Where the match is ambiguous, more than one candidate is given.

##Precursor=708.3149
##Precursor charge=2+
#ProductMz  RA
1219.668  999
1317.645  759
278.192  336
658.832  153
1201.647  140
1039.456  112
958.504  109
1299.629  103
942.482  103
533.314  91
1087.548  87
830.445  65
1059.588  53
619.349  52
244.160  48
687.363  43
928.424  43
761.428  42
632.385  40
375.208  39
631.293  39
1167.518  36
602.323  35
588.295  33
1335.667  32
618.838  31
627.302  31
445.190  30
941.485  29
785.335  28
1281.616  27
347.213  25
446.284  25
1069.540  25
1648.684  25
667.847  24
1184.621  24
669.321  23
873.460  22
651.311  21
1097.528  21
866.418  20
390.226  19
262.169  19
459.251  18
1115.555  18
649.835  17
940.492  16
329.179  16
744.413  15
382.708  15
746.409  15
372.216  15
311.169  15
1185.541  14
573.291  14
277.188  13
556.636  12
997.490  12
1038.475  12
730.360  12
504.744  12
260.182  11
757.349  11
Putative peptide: K[+4.0251]EQS[+79.9663]EVSVS[+79.9663]PR[+6.0201]
Estimated confidence: 0.99
Modifications: a SILAC label on K1, phosphorylation on S4, phosphorylation on S9 and a heavy SILAC label on R11
Elemental formula: C45[13C]6H86[2H]4N16O26P2
Calculated mass: 1414.6140 Da
Error: +0.9 ppm
Protein match: Arginine/serine-rich coiled-coil protein 2 (RSRC2, Q7L4I2)
Location: 24-34
Stretches of unproven order: K1-E2, S4-E5, S7-V8, P10-R11
Peak labels: 278.192 (y2) | 445.190 (y3) | 631.293 (y5) | 730.360 (y6) | 262.169 (b2) | 390.226 (b3) | 785.335 (b6) | 260.182 (y2-H2O) | 347.213 (y3-H3PO4) | 446.284 (y4-H3PO4) | 533.314 (y5-H3PO4) | 632.385 (y6-H3PO4) | 761.428 (y7-H3PO4) | 928.424 (y8-H3PO4) | 1185.541 (y10-H3PO4) | 244.160 (b2-H2O) | 372.216 (b3-H2O) | 459.251 (b4-H3PO4) | 588.295 (b5-H3PO4) | 687.363 (b6-H3PO4) | 873.460 (b8-H3PO4) | 757.349 (a6)

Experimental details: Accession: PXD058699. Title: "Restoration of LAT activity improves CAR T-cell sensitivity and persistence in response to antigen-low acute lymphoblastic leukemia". The sample was taken from Homo sapiens. Digested with trypsin. The data come from Q Exactive HF-X. Peaks come from MaxQuant's processed lists, in which most multiply charged fragments are given as 1+.